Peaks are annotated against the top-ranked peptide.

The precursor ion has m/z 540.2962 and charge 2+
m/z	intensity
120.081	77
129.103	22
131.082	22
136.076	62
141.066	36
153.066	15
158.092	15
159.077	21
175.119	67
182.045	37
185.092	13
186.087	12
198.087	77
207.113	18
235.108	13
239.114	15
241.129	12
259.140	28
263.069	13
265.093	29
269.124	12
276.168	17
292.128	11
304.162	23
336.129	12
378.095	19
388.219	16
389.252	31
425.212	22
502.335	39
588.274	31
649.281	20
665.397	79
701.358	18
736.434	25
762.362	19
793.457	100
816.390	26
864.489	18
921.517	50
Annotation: 131.082 [a2] | 136.076 [Y immonium] | 141.066 [b2-H2O] | 158.092 [y1-NH3] | 159.077 [b2] | 175.119 [y1] | 186.087 [GAG internal] | 198.087 [b3-H2O] | 207.113 [AY-CO internal] | 235.108 [AY internal] | 259.140 [y2-NH3] | 269.124 [b4-H2O] | 276.168 [y2] | 292.128 [GAY internal] | 389.252 [y3] | 502.335 [y4] | 665.397 [y5] | 736.434 [y6] | 793.457 [y7] | 864.489 [y8] | 921.517 [y9]
Leading candidate: GTGAGAYILTR [99%]
Mods: none
Formula: C47H78N14O15
Precursor mass error: +0.7 ppm
Bond coverage: 9 of 10
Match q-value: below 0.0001
Neutral mass: 1078.578 Da
Peptide ends: one end was not made by the enzyme

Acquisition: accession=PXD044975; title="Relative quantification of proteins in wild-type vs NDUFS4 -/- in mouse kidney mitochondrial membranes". The specimen is from Mus musculus. Experimental condition: material: kidney mitochondrial membranes; genotype: wild type; health: healthy; time: age 4-5 weeks. Proteins were digested with trypsin. Acquired on Q Exactive HF with HCD.